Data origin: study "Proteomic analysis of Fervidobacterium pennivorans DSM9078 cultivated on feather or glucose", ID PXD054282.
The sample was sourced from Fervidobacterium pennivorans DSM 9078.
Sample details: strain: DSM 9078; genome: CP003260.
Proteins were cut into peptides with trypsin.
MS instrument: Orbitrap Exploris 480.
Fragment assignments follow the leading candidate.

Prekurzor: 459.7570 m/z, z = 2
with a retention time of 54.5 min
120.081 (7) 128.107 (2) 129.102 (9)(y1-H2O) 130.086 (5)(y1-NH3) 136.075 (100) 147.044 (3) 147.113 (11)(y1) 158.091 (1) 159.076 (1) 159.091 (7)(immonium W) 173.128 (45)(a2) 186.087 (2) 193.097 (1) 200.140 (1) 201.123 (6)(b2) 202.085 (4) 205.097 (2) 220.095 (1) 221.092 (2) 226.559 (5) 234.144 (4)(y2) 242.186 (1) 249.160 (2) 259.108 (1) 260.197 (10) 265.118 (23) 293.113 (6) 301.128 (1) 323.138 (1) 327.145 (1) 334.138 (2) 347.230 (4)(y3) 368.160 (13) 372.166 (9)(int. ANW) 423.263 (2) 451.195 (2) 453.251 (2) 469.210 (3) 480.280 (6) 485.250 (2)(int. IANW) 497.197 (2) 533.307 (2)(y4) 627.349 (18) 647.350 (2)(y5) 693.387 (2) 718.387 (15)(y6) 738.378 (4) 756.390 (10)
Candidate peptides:
- SIANWISK (very high, 99%)
PTMs: none
Chemical formula: C42H67N11O12
Share of listed intensity explained: 33%
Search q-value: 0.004
Organism: Fervidobacterium pennivorans
Order taken from the database: S1-I2